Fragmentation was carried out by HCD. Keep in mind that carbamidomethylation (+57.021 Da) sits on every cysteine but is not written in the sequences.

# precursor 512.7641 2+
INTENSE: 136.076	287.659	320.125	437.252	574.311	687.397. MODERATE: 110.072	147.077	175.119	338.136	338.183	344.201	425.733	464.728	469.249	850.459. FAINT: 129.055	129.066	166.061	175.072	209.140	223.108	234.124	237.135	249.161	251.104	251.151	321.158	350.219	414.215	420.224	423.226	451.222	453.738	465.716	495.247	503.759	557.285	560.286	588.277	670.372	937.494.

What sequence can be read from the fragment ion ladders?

The precursor at m/z 512.7641, charge 2+, has a neutral mass of 1023.514 Da.

y ladder as read from the C-terminus, with water plus a proton (19.018) as the base:
y1 175.119: +156.101 = R
y2 338.183: +163.064 = Y
y3 437.252: +99.069 = V
y4 574.311: +137.059 = H
y5 687.397: +113.086 = L/I
y6 850.459: +163.062 = Y
y7 937.494: +87.035 = S
MH+ - last y ion: 87.03 = S

Reading the b ions from the N-terminus, with a proton (1.007) as the start:
b2 175.072: +174.065 = a mass that would fit S + S
b3 338.136: +163.064 = Y
b4 451.222: +113.086 = L/I
b5 588.277: +137.055 = H
From the end of the b ladder to the whole peptide (MH+, less water): 418.23 = residues not identified by this step

The spectrum is assigned to SSYIHVYR, calculated mass 1023.514 Da. Caveat: nothing in these steps tells L from I.

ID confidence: 99%
Annotated peaks: y1 = 175.12, y2 = 338.18, y3 = 437.25, y4 = 574.31, y4 2+ = 287.66, y5 = 687.40, y5 2+ = 344.20, y6 = 850.46, y6 2+ = 425.73, y7 = 937.49, y7 2+ = 469.25, b2 = 175.07, b3 = 338.14, b4 = 451.22, b5 = 588.28, y2-NH3 = 321.16, y3-NH3 = 420.22, y4-NH3 = 557.29, y5-NH3 = 670.37, b3-H2O = 320.13, a2 = 147.08, a4 = 423.23, a5 = 560.29, precursor-H2O 2+ = 503.76, int HV-CO = 209.14, int SY-CO = 223.11, int HV = 237.14, int SY = 251.10, int IH = 251.15, int IHV = 350.22, int YIH = 414.22, H immonium = 110.07, Y immonium = 136.08